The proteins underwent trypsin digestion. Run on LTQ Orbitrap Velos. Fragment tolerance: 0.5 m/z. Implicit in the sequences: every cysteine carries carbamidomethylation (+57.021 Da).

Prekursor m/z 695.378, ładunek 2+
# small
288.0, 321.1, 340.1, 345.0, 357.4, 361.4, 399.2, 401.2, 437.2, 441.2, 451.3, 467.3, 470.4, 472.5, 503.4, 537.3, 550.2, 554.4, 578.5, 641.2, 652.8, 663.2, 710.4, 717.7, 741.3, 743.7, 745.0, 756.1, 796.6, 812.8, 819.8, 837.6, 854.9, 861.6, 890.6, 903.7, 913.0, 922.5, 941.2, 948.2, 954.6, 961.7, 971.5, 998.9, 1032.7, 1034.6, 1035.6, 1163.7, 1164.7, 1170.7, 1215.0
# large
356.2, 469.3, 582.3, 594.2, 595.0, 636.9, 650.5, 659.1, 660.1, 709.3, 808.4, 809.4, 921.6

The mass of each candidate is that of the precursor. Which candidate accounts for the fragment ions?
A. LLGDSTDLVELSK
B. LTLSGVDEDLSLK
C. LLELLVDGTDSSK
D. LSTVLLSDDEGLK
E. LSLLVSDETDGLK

C.

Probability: 99%
Fragment ions: 321.1 [y3], 356.2 [b3], 441.2 [a4], 451.3 [b4-H2O], 469.3 [b4], 470.4 [b4 iso1], 537.3 [y5], 554.4 [a5], 582.3 [b5], 594.2 [y6], 709.3 [y7], 710.4 [y7 iso1], 796.6 [b7], 808.4 [y8], 809.4 [y8 iso1], 921.6 [y9], 922.5 [y9 iso1], 954.6 [b9], 1034.6 [y10], 1035.6 [y10 iso1], 1163.7 [y11], 1164.7 [y11 iso1]